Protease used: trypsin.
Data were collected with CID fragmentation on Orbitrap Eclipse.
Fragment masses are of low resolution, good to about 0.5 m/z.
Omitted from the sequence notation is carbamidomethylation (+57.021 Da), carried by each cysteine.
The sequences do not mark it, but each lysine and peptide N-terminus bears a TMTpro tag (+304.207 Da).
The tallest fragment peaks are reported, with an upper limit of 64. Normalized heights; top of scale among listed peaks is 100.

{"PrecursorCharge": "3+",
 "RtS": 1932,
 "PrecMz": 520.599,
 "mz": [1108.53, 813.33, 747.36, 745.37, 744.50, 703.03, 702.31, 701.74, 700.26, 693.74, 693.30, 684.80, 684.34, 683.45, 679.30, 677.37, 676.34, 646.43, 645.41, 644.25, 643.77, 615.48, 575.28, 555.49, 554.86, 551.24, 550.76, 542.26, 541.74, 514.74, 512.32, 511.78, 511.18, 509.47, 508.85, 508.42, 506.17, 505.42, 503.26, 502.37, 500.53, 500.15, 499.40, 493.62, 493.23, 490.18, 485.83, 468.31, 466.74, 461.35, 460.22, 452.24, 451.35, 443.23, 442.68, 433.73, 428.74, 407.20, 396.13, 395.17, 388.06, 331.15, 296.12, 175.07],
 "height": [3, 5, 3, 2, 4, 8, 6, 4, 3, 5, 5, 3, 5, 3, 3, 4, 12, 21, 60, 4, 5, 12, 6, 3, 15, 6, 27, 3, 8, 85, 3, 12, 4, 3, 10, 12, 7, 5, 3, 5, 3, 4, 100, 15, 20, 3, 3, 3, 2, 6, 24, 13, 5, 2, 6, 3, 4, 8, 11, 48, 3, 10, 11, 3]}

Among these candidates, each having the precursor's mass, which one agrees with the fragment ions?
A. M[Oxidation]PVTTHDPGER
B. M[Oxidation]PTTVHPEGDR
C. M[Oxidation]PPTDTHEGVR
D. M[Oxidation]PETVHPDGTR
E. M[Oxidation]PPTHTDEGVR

The answer is E, M[Oxidation]PPTHTDEGVR. Looking at matched b and y ions, we get 6 for A, 6 for B, 15 for C, 7 for D and 19 for E.

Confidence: 99%
Fragment matches: 175.07 (y1), 331.15 (y3), 460.22 (y4), 575.28 (y5), 676.34 (y6), 813.33 (y7), 407.20 (y7^2), 506.17 (y9^2), 1108.53 (y10), 554.86 (y10^2), 452.24 (b1), 747.36 (b4), 442.68 (b5^2), 493.23 (b6^2), 550.76 (b7^2), 615.48 (b8^2), 643.77 (b9^2), 693.30 (b10^2), 541.74 (b7-H2O^2), 514.74 (prec-H2O^3), 461.35 (y4 M+1), 677.37 (y6 M+1)